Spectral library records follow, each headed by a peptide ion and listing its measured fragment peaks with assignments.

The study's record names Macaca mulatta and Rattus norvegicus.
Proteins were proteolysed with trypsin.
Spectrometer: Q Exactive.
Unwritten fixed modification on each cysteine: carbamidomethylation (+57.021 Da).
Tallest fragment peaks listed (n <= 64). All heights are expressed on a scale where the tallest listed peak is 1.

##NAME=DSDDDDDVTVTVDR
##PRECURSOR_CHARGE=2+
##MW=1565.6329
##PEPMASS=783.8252
# m/z,intensidad,asignación
112.0503,0.048,
129.1019,0.241,
130.0496,0.050,
130.0860,0.046,
136.0612,0.076,
147.1123,0.072,
157.0605,0.062,
167.0809,0.073,
175.0706,0.180,a2
175.1185,0.365,y1
185.0552,0.211,b2-H2O
186.1228,0.047,
199.1071,0.067,
201.1219,0.027,internal-VT
203.0653,0.237,b2
204.1331,0.131,
215.1017,0.026,internal-DV
227.1018,0.143,
231.0605,0.120,internal-DD
236.1015,0.172,
290.1444,0.150,y2
296.1230,0.081,
300.0816,0.162,b3-H2O
318.0923,0.096,b3
328.0749,0.054,
334.0776,0.049,
346.0876,0.200,internal-DDD
389.2135,0.135,y3
415.1080,0.072,b4-H2O
420.2075,0.058,
433.1176,0.085,b4
443.1022,0.049,
461.1143,0.168,internal-DDDD
490.2606,0.784,y4
512.1207,0.044,
530.1351,0.077,b5-H2O
540.1193,0.046,
548.1432,0.060,b5
558.1299,0.060,
560.1778,0.075,
576.1385,0.093,
589.3295,0.335,y5
627.1501,0.046,
645.1605,0.059,b6-H2O
663.1734,0.049,b6
676.3061,0.044,
685.3234,0.091,
690.3757,1.000,y6
697.3151,0.058,
698.3140,0.065,
734.3269,0.027,
742.1751,0.045,
753.4388,0.043,
760.1902,0.051,b7-H2O
789.4435,0.359,y7
904.4714,0.334,y8
907.4553,0.125,
908.4496,0.305,
1019.4937,0.360,y9
1133.5416,0.046,
1134.5356,0.369,
1249.5502,0.198,y11
1364.5966,0.084,
1365.5828,0.067,
Certainty: firm, 99%